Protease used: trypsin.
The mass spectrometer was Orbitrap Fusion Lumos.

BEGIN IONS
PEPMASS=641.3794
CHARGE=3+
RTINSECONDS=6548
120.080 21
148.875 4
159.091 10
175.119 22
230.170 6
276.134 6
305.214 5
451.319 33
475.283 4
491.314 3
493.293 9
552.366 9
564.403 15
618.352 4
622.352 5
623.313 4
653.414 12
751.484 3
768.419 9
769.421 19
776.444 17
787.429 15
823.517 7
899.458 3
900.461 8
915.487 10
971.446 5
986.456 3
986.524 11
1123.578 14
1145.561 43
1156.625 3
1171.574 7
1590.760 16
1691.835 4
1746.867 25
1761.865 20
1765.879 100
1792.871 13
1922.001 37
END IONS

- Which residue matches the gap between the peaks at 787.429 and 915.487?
  That is a gap of 128.058, so it matches glutamine (Q) (residue mass 128.059).

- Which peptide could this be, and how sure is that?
  [+304.2071]-TSFFQALGITTK[+304.2071] (confident, 99%)

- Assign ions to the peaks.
  F immonium 120.080, tag ion 305.214, y1 451.319, b2-H2O 475.283, b2 493.293, y2 552.366, b3-H2O 622.352, y3 653.414, b4-H2O 769.421, b4 787.429, y5 823.517, b5 915.487, b6 986.524, b8 1156.625

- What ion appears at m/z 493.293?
  Ion b2 is the peak at m/z 493.293: the first 2 residues (TS), charge 1+.